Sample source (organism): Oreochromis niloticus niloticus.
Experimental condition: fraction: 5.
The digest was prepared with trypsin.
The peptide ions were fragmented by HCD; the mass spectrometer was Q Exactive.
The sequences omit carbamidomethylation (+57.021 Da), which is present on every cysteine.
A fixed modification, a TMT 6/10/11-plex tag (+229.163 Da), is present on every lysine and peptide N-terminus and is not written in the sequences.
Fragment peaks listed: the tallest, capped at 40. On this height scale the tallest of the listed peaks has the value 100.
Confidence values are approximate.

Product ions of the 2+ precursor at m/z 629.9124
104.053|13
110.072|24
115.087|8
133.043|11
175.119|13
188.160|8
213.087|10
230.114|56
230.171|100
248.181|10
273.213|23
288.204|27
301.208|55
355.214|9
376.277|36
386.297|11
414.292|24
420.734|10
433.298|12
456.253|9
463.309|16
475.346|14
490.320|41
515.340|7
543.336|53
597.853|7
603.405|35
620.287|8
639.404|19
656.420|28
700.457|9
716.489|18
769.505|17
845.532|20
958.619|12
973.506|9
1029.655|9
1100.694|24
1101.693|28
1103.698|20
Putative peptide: AIEILGGK
How sure: firm
Modified residues: only the fixed ones | Matched intensity: 57% | Bond coverage: 7 of 7 | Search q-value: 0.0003 | Species: Oreochromis niloticus | Observed mass: 1257.810 Da
Fragment matches: {"230.171": "cleaved tag", "273.213": "a1", "301.208": "b1", "376.277": "y1", "386.297": "a2", "414.292": "b2", "433.298": "y2", "490.320": "y3", "515.340": "a3", "543.336": "b3", "603.405": "y4", "656.420": "b4", "716.489": "y5", "769.505": "b5", "845.532": "y6", "958.619": "y7"}